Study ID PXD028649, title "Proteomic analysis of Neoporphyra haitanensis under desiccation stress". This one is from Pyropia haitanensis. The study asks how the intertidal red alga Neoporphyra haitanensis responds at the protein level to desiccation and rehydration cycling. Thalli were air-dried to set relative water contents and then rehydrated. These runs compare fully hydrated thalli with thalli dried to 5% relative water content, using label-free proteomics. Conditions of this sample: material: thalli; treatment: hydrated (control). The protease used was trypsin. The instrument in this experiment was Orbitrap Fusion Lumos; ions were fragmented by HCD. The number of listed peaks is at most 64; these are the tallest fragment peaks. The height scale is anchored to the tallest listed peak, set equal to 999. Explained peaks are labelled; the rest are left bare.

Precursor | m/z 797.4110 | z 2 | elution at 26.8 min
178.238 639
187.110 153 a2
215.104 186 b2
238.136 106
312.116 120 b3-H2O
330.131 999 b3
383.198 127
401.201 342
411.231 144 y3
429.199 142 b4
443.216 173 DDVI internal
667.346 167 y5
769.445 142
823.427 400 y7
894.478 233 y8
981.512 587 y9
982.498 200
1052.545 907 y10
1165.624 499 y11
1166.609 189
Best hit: VDDVIASAGVQQTYK
Assignment confidence: very high, 99%
Competing matches: none found
Modifications: none | Formula: C69H112N18O25 | Precursor error: +1.8 ppm | Intensity explained: 73% | Neutral mass: 1592.807 Da